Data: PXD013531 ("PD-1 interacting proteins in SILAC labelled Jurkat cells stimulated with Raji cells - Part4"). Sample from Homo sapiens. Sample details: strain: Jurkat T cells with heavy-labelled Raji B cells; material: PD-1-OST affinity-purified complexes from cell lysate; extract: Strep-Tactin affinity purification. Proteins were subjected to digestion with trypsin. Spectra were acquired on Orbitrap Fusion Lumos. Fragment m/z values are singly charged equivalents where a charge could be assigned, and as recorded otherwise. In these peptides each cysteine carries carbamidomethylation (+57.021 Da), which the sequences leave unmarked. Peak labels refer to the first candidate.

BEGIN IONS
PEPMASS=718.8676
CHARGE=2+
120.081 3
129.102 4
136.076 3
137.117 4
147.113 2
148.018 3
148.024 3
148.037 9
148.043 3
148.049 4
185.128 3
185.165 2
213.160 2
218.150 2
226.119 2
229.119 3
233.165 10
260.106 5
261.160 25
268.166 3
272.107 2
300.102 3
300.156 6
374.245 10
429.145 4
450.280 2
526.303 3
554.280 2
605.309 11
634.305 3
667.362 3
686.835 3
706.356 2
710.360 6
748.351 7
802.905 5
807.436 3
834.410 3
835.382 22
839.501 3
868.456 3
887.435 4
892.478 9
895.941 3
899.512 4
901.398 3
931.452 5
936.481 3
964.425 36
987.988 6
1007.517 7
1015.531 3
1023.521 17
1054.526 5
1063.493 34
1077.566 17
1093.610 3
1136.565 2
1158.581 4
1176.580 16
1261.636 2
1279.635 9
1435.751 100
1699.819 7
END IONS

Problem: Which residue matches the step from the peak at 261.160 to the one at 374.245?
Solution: Between the peaks lies a gap of 113.085, matching leucine or isoleucine (L/I), for which the residue mass is 113.084.

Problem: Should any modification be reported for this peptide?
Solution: Yes, the peptide bears a heavy SILAC label on R13.

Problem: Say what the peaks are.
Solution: 120.081 imm. F; 185.128 y1; 233.165 a2; 261.160 b2; 268.166 y2-18; 374.245 b3; 634.305 y6; 710.360 precursor-17(2+); 748.351 y7; 835.382 y8; 964.425 y9; 1063.493 y10; 1176.580 y11

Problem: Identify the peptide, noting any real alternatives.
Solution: LFIVESNSSSSTR[+10.0083] - 99%

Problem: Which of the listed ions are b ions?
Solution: b2 and b3.